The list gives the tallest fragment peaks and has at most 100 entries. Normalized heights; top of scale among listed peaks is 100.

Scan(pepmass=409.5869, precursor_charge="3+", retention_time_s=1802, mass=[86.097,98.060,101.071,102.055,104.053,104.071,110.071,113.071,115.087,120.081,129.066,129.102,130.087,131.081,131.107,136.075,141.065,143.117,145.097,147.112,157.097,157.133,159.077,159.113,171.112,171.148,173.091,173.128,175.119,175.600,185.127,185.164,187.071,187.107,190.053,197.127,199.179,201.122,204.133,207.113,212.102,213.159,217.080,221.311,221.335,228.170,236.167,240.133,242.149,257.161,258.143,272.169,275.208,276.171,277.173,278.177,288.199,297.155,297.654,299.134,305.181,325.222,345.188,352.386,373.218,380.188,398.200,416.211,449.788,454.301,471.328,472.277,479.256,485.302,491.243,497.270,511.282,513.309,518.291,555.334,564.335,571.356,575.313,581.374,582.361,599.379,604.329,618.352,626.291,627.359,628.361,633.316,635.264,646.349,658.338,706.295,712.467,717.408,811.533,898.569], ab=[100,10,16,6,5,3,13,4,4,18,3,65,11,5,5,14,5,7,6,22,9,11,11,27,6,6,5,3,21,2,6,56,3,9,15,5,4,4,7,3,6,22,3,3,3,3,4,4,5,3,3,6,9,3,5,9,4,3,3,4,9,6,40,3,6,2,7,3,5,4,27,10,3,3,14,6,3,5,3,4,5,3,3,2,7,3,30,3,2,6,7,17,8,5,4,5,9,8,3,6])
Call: VGTASVLQPVKK
ID confidence: firm
Molecular formula: C55H99N15O16 | Precursor mass error: -0.4 ppm | Protein match: Transcriptional regulator QRICH1 (QRICH1, Q2TAL8) | Stretches of unproven order: P9-V10
Peak labels: immonium L/I at 86.097, immonium Q at 101.071, a2 at 129.102, y1-17 at 130.087, y1 at 147.112, b2 at 157.097, y4^2 at 236.167, b3-18 at 240.133, b3 at 258.143, y2 at 275.208, int. PVK at 325.222, b5-18 at 398.200, b5 at 416.211, y8^2 at 449.788, y4-17 at 454.301, y4 at 471.328, y9^2 at 485.302, b6-18 at 497.270, y11-18^2 at 555.334, y11^2 at 564.335, y5-17 at 582.361, y5 at 599.379, b7 at 628.361, y6 at 712.467, y7 at 811.533, y8 at 898.569
Probably mixed in: VLLGETGK [z=2] - y2 at 204.133, b2 at 213.159, y3 at 305.181, y5 at 491.243, y6 at 604.329, y7 at 717.408

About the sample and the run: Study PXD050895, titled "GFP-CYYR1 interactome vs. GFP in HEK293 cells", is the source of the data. Organism: Homo sapiens. Sample details: strain: HEK293; material: cell lysate; extract: GFP-Trap affinity pull-down. Enzymatic digestion was performed using trypsin. Setup: Q Exactive HF-X, HCD.